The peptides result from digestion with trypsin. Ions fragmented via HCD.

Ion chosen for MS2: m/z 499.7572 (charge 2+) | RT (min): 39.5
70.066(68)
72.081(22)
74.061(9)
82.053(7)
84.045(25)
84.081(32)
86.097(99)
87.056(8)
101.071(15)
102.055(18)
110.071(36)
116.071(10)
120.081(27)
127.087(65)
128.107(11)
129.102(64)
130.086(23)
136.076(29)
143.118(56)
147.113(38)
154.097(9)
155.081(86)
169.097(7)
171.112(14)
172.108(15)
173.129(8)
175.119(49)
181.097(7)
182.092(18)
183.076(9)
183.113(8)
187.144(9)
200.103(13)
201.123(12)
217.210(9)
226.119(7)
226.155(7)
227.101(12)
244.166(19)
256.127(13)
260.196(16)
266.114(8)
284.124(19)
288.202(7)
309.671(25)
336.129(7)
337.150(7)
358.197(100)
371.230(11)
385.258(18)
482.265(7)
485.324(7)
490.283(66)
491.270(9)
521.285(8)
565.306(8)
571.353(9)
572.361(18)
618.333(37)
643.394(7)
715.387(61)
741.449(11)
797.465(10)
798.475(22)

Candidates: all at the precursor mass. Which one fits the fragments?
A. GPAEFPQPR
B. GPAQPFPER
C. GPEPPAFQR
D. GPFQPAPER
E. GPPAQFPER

C fits best. Matched b and y ions per candidate: 3 for A, 3 for B, 8 for C, 2 for D and 2 for E.

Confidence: firm, 99%
Peak assignments: 70.066 imm(P), 84.045 imm(E-H2O), 101.071 imm(Q), 102.055 imm(E), 120.081 imm(F), 127.087 a2, 155.081 b2, 175.119 y1, 256.127 a3, 266.114 b3-H2O, 284.124 b3, 309.671 y5²⁺, 358.197 y6²⁺, 521.285 y4, 618.333 y5, 715.387 y6